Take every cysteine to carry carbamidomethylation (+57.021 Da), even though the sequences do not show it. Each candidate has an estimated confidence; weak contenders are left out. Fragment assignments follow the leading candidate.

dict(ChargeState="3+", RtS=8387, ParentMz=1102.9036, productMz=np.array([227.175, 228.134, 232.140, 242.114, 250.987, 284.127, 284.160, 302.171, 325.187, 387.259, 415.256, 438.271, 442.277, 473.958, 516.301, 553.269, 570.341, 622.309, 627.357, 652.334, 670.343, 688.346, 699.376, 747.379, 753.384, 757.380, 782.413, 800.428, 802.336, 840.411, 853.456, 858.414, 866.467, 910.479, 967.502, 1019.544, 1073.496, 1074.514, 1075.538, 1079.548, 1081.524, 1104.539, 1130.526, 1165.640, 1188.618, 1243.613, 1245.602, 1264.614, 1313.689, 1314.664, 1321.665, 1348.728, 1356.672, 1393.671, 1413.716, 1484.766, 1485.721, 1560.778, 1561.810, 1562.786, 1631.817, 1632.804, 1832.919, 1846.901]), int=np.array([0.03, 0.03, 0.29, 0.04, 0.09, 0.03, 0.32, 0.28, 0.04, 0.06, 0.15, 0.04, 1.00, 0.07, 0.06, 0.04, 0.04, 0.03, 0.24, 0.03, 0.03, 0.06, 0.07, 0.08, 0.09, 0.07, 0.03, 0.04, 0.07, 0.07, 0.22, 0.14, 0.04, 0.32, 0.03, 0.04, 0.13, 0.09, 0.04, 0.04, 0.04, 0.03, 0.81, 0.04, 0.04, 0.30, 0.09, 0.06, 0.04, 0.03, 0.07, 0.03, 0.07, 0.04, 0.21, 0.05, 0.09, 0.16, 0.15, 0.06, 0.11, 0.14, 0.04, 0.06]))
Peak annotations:
y4: 442.277
y11: 1130.526
b3-H2O: 284.160
y9: 910.479
y12: 1243.613
y2: 232.140
b3: 302.171
y6: 627.357
y8: 853.456
y14: 1413.716
y15: 1560.778
b4: 415.256
b9-H2O: 858.414
y10: 1073.496
y16: 1631.817
b8-H2O: 757.380
y13: 1356.672
a4: 387.259
b7: 688.346
b5: 516.301
y18: 1846.901
y5: 570.341
int(PINL): 438.271
b13: 1313.689
int(PIN): 325.187
int(LI): 227.175
b7-H2O: 670.343
int(IN): 228.134
y12^2+: 622.309
Top candidate: STLITDGSTPINLFNTAFGLLGM(diox)GPEGQPLGR - highly likely, 90%
Matched intensity: 73%; Cleavages seen: 19 of 31; Species: Homo sapiens; Residues whose order the peaks leave open: S1-L3, D6-G7, S8-L13, N15-T16, P25-E26, P29-L30, G31-R32

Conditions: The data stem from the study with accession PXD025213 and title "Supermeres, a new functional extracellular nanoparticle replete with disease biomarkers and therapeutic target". Organism: Homo sapiens. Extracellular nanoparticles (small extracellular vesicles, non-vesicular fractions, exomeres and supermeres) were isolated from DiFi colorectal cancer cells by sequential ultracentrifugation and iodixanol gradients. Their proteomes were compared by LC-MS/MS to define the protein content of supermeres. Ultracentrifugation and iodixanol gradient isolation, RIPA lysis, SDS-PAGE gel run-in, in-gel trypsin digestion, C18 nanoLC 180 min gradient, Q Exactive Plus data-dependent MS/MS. Enzymatic digestion was performed using trypsin. Which instrument and fragmentation? Q Exactive Plus and HCD.